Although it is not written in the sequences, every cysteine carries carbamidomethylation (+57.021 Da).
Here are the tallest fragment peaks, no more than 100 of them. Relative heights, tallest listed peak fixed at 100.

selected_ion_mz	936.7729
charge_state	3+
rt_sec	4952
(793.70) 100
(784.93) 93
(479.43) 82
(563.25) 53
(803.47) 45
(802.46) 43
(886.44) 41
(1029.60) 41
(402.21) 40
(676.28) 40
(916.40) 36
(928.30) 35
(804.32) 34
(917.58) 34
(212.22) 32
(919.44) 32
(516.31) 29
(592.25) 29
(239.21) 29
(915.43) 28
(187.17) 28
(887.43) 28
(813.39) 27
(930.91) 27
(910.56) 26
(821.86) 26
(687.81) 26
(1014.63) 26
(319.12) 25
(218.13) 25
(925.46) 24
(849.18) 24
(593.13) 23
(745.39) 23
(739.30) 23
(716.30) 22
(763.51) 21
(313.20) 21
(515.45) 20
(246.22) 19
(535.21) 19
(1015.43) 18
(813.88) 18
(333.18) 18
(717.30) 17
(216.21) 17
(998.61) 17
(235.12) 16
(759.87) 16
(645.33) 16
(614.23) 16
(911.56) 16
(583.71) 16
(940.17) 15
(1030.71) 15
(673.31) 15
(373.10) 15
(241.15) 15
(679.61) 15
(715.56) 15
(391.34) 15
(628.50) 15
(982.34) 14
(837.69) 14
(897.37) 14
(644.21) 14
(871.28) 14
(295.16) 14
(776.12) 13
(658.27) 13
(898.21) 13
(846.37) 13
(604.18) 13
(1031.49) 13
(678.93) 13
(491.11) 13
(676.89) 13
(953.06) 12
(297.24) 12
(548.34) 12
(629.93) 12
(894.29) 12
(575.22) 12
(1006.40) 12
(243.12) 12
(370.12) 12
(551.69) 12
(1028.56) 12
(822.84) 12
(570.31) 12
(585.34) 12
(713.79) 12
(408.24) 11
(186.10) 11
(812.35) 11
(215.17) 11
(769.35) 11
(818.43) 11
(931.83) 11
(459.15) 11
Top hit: HTGPGILSM(+15.99)ANAGPNTNGSQFFICTAK as its M+1 isotope [0.90]
Formula: C120H187N35O39S2 | Calculated monoisotopic mass: 2806.3167 Da | Intensity explained: 23% | Observed mass: 2807.297 Da (M+1 peak)
Assignments: 218.13 y2, 239.21 b2, 319.12 y3, 479.43 y4, 563.25 b6, 592.25 y5, 676.28 b7, 739.30 y6, 745.39 b8-H2O, 763.51 b8, 886.44 y7, 887.43 y7+i, 897.37 b19(2+), 910.56 b9, 911.56 b9+i, 1014.63 y8

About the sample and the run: The sample is from Mus musculus. The sample: material: oncogene-expressing (E1A, HRas G12V) mouse embryonic fibroblasts; genotype: control shRNA (Renilla); medium: DMEM with 10% FBS. Digest: trypsin. Fragmentation by HCD; spectra measured on Orbitrap Eclipse. Expect fragment mass errors of up to 0.5 m/z.